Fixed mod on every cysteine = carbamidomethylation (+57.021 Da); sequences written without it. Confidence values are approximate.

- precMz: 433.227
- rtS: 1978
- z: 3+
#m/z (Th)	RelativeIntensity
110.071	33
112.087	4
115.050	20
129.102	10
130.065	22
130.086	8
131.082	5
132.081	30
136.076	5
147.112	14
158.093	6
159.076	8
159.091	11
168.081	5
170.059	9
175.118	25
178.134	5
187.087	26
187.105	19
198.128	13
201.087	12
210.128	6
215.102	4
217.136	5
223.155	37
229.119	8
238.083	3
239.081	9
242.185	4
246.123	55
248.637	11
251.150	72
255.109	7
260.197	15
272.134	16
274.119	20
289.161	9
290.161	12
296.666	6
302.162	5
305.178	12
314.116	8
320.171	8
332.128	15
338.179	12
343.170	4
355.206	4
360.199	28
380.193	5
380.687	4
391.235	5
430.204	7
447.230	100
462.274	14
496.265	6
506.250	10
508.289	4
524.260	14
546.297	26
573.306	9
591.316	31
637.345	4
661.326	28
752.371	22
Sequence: HLSWLDVSANR
Probability: 99%
PTMs: none
Theoretical neutral mass: 1296.6575 Da
Intensity explained: 62%
Order taken from the database: H1-L2
Fragment matches:
ion	m/z
imm H	110.071
imm R-NH3	112.087
internal SA-CO	131.082
y1-NH3	158.093
internal SA	159.076
imm W	159.091
y1	175.118
internal VS	187.105
internal DV	215.102
a2	223.155
internal LD	229.119
internal SW-CO	246.123
b2	251.150
y2-NH3	272.134
internal SW	274.119
y2	289.161
b3-H2O	320.171
b3	338.179
y3-NH3	343.170
y3	360.199
y4-NH3	430.204
y4	447.230
a4	496.265
b4-H2O	506.250
b4	524.260
y5	546.297
b5	637.345
y6	661.326
b6	752.371

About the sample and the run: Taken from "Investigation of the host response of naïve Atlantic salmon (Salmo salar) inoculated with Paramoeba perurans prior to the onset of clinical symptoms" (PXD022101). The sample analysed here came from Salmo salar. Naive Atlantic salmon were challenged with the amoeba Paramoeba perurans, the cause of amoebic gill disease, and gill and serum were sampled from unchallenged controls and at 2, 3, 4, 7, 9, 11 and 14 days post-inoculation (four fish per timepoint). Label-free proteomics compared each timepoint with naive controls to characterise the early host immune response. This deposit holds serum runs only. The sample: material: blood serum. enzyme=trypsin. Precursors were fragmented using HCD; instrument: Q Exactive.